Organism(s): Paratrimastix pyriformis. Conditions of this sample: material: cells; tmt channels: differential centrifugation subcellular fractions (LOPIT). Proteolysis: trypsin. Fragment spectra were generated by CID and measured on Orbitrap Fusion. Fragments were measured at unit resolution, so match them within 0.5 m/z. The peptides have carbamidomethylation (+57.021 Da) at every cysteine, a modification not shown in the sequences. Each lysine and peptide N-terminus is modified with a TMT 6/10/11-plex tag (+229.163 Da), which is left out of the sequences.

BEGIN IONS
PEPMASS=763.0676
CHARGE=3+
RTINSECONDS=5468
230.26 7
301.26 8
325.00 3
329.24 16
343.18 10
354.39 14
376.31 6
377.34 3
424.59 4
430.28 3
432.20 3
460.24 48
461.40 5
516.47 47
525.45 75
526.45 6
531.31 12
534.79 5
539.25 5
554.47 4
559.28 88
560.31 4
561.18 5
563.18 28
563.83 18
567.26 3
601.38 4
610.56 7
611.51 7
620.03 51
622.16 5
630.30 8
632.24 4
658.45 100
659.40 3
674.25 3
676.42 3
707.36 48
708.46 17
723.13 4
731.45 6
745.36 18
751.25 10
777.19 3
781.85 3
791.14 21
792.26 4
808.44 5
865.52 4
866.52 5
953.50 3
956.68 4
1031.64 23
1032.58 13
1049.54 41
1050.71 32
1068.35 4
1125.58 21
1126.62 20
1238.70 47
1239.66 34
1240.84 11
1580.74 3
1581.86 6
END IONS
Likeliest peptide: YGTATSEEGLPSGTPAYK, probability 99%
Mass error: +1.1 ppm
Intensity explained: 50%
Cleavages seen: 9 of 17
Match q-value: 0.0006
Protein: EamA family transporter (PAPYR_1355, A0ABQ8UUF6)
Organism: Paratrimastix pyriformis
Measured neutral mass: 2286.181 Da
Stretches of unproven order: Y1-A4, T5-E8, P11-S12, P15-A16
Peaks accounted for: 354.39: y4++, 376.31: y1, 432.20: b2-H2O, 525.45: y8++, 539.25: y2, 554.47: b9-H2O++, 563.18: b9++, 601.38: y10-H2O++, 620.03: b10++, 622.16: b4, 707.36: y4, 708.46: y4 iso1, 781.85: b14-H2O++, 791.14: b14++, 808.44: y5, 865.52: y6, 956.68: b17++, 1031.64: y8-H2O, 1032.58: y8-H2O iso1, 1049.54: y8, 1050.71: y8 iso1, 1068.35: b8, 1125.58: b9, 1238.70: b10, 1239.66: b10 iso1, 1580.74: b14